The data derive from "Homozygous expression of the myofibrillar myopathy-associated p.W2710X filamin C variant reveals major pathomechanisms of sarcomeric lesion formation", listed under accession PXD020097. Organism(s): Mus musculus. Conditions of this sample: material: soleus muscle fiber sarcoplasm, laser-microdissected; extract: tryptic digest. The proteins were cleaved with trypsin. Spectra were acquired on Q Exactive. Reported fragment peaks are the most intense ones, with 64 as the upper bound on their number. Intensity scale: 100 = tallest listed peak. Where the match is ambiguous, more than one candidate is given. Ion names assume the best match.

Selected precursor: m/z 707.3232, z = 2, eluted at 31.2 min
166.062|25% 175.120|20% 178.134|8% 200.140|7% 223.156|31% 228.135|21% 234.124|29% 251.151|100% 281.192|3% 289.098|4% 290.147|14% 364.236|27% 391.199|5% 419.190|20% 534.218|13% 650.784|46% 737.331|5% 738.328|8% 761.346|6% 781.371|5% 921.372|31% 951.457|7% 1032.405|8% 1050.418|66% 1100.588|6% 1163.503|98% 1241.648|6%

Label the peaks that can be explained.
175.120 → y1 +R
290.147 → y2 +D
419.190 → y3 +E
534.218 → y4 +D
761.346 → y6 +QV
921.372 → y7 +C[+57.0215]
1050.418 → y8 +E
1163.503 → y9 +L
650.784 → y10 2+ +H
251.151 → b2 +IH
364.236 → b3 +L
781.371 → b6 +EC[+57.0215]Q
1032.405 → y8-H2O
223.156 → a2
200.140 → QV-CO internal
228.135 → QV internal
289.098 → C[+57.0215]Q internal

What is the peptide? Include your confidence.
IHLEC[+57.0215]QVDEDR (prob. 0.99)

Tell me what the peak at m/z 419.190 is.
What appears at m/z 419.190 is y3, namely the last 3 residues (EDR), charge 1+.

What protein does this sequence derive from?
Titin (Ttn, A2ASS6), residues 4549 to 4559.

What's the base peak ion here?
The signal at m/z 251.151 is annotated b2: the first 2 residues (IH), charge 1+.